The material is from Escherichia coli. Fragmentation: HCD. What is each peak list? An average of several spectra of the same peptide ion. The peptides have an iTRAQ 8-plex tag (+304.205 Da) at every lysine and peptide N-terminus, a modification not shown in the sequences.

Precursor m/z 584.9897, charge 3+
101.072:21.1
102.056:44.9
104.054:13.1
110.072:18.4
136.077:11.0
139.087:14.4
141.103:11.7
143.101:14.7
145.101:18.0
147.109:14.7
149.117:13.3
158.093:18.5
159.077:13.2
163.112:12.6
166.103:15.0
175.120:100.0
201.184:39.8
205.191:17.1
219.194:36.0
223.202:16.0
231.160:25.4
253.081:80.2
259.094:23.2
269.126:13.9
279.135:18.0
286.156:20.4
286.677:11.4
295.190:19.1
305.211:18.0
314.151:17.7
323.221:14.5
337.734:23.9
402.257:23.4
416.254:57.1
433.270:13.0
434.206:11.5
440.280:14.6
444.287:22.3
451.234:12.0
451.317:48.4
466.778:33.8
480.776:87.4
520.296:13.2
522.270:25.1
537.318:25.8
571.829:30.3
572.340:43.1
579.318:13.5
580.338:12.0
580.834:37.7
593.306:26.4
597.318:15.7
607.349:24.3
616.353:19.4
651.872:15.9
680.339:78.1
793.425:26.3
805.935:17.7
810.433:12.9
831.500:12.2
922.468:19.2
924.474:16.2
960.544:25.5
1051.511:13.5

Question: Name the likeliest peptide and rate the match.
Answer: RQIEEISAAFER 99%

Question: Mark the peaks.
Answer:
- 175.120: y1
- 451.234: y3
- 522.270: y4
- 593.306: y5
- 680.339: y6
- 793.425: y7
- 922.468: y8
- 1051.511: y9
- 231.160: b1^2+
- 295.190: b2^2+
- 831.500: b4
- 416.254: b4^2+
- 960.544: b5
- 480.776: b5^2+
- 537.318: b6^2+
- 580.834: b7^2+
- 616.353: b8^2+
- 651.872: b9^2+
- 158.093: y1-NH3
- 286.156: y2-H2O
- 434.206: y3-NH3
- 572.340: b2-NH3
- 286.677: b2-NH3^2+
- 571.829: b7-H2O^2+
- 607.349: b8-H2O^2+
- 579.318: precursor-NH3^3+
- 159.077: int(SA)
- 259.094: int(EE)
- 101.072: imm. Q
- 102.056: imm. E
- 305.211: cleaved tag

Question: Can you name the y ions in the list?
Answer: y1, y3, y4, y5, y6, y7, y8 and y9.

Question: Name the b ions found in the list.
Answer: b1, b2, b4, b5, b6, b7, b8 and b9.

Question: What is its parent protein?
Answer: Fructose-bisphosphate aldolase class 1 (fbaB, P0A991), residues 177 to 188.

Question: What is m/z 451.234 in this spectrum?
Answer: That's y3 at m/z 451.234, in other words the last 3 residues (FER), charge 1+.